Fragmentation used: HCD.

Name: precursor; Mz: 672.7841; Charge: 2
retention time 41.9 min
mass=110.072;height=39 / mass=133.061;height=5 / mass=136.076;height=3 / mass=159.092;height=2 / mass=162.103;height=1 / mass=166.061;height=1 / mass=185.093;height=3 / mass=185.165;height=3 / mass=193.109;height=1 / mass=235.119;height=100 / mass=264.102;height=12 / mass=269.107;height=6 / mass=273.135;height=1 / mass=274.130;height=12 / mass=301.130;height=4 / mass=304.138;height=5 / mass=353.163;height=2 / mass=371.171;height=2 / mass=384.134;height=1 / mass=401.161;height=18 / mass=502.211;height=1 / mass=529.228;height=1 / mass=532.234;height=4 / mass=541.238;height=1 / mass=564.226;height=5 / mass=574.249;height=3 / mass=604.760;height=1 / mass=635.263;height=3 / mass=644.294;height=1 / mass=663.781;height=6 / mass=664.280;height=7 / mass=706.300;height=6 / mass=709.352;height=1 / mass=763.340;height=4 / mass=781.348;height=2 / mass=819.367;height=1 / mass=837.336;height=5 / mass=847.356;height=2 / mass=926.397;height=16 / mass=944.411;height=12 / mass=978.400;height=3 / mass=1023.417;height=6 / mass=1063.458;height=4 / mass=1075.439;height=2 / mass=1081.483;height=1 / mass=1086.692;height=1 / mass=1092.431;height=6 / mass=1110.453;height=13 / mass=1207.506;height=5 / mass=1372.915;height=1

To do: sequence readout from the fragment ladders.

With m/z 672.7841 and charge 2+, the precursor has a neutral mass of 1343.554 Da.

With water plus a proton (19.018) as the starting point, the y ladder from the C-terminus reads:
y1 133.061: +114.043 = N
y2 264.102: +131.041 = M
y3 401.161: +137.059 = H
y4 564.226: +163.065 = Y
y5 635.263: +71.037 = A
y6 706.300: +71.037 = A
y7 837.336: +131.036 = M
y8 1023.417: +186.081 = W
y9 1110.453: +87.036 = S
y10 1207.506: +97.053 = P
From the final y ion to the full peptide (MH+): 137.05 = H

The b series goes from the N-terminus, and its starting value is a proton (1.007):
b2 235.119: +234.112 = a gap that fits A + Y, or F + S, or H + P (order open)
b ion 781.348: +546.229 = residues left unassigned
b ion 944.411: +163.063 = Y
From: last b ion; to: whole peptide (MH+ - H2O); difference: 382.14 = residues left unassigned

Matched peptide: HPSWMAAYHMN. Calculated mass: 1343.554 Da.

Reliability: secure
Marked peaks: 110.07 = imm. H; 133.06 = y1; 136.08 = imm. Y; 159.09 = imm. W; 185.09 = int PS; 235.12 = b2; 264.10 = y2; 269.11 = int HM; 273.14 = int YH-28; 301.13 = int YH; 304.14 = b3-18; 353.16 = int PSW-18; 371.17 = int PSW; 384.13 = y3-17; 401.16 = y3; 502.21 = int PSWM; 532.23 = b9-18^2; 541.24 = b9^2; 564.23 = y4; 635.26 = y5; 663.78 = parent-18^2; 664.28 = parent-18^2 isotope; 706.30 = y6; 763.34 = b7-18; 781.35 = b7; 837.34 = y7; 926.40 = b8-18; 944.41 = b8; 1023.42 = y8; 1063.46 = b9-18; 1110.45 = y9; 1207.51 = y10